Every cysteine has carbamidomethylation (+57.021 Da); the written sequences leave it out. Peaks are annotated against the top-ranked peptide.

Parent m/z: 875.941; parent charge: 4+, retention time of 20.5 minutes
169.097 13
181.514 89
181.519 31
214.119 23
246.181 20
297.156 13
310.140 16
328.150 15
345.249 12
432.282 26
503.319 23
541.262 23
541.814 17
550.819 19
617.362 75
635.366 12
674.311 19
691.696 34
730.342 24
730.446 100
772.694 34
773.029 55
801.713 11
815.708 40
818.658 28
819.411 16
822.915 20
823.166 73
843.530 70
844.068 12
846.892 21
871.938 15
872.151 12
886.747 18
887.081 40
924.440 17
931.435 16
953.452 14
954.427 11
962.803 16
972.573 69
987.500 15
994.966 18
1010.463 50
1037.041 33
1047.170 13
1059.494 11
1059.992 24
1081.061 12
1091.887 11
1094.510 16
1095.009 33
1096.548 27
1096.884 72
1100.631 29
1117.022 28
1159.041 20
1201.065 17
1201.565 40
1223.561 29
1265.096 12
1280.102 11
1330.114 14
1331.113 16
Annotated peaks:
m/z 246.181: y2
m/z 345.249: y3
m/z 432.282: y4
m/z 503.319: y5
m/z 617.362: y6
m/z 730.446: y7
m/z 843.530: y8
m/z 972.573: y9
m/z 1100.631: y10
m/z 550.819: y10²⁺
m/z 987.500: y30³⁺
m/z 1096.548: y33³⁺
m/z 214.119: b3
m/z 541.262: b6
m/z 1117.022: b24²⁺
m/z 1201.065: b26²⁺
m/z 1265.096: b27²⁺
m/z 886.747: b28³⁺
m/z 924.440: b29³⁺
m/z 541.814: y10-H2O²⁺
m/z 297.156: internal PAQ
m/z 310.140: internal PTE-H2O
m/z 328.150: internal PTE
m/z 887.081: b28³⁺ iso1
m/z 1096.884: y33³⁺ iso1
m/z 1201.565: b26²⁺ iso1
Likeliest peptide: GGVPTEPNSPMPGRKPAGTGGGDDPAQELLNASVVK
Confidence: 90%
Calculated monoisotopic mass: 3499.7365 Da; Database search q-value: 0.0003; Protein match: Flagellar associated protein (CHLRE_02g077600v5, A0A2K3E0D7); Residues: 1895-1930; Species: Chlamydomonas reinhardtii; Observed mass: 3499.735 Da; Order not fixed by the main ion series: G1-V3, P4-E6, P7-D24, P25-A26, V35-K36

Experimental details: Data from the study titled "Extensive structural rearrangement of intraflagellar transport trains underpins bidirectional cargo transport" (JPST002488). The sample derives from Chlamydomonas reinhardtii. Sample details: strain: CC-4422 (dhc1b-3, mt+); genotype: dhc1b-3 temperature-sensitive dynein-2 heavy chain mutant; material: cilia; treatment: 34 °C for 10 hours, in situ DSSO cross-linking; medium: Tris-acetate-phosphate (TAP); extract: DSSO cross-linked peptides, size exclusion chromatography fraction; fraction: SEC B2. The digesting enzyme was trypsin. Instrument of acquisition: Orbitrap Eclipse.